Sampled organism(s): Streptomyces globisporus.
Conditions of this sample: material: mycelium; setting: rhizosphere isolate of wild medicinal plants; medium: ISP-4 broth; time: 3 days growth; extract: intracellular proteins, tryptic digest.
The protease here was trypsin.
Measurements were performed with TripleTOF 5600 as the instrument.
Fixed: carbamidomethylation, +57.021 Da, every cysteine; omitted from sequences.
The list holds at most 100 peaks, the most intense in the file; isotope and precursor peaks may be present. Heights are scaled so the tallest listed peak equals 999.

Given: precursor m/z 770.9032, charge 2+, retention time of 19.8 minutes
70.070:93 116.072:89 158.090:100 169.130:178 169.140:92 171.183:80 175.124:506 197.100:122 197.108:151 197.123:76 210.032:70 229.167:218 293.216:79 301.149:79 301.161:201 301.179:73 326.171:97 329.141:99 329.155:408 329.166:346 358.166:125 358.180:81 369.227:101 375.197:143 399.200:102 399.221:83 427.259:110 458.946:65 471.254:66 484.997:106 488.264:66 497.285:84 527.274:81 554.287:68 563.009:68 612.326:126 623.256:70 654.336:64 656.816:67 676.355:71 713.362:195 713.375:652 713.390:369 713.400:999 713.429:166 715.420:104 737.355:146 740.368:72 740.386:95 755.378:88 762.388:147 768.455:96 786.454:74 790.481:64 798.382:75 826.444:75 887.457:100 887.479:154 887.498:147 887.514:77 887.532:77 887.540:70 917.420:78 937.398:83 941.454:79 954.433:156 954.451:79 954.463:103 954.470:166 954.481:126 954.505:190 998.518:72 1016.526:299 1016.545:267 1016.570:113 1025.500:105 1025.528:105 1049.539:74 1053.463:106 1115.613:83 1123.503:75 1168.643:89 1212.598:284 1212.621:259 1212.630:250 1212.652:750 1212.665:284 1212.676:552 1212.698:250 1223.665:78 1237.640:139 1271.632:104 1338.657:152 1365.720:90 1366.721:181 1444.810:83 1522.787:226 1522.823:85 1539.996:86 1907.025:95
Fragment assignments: 158.090: y1-NH3 | 301.161: a3 | 326.171: PVE internal | 329.155: b3 | 358.166: y3-NH3 | 375.197: y3 | 471.254: y4-NH3 | 527.274: b10^2 | 654.336: b6 | 713.390: y13^2 | 715.420: y6 | 737.355: b7-H2O | 755.378: b7 | 762.388: prec-NH3^2 | 768.455: y7-H2O | 786.454: y7 | 887.498: y8 | 954.463: b9 | 998.518: y9-H2O | 1016.545: y9 | 1115.613: y10 | 1212.652: y11 | 1237.640: b12 | 1366.721: b13
Proposed peptides:
1. DGRPVETAQVLAER: 0.99
Mods: none; Molecular formula: C64H109N21O23; Mass error: -5.6 ppm; Cleavages seen: 12 of 13; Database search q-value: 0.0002; Protein: MIO-dependent tyrosine 2,3-aminomutase (Q8GMG0); Residues: 175-188; Organism: Streptomyces globisporus; Measured neutral mass: 1539.792 Da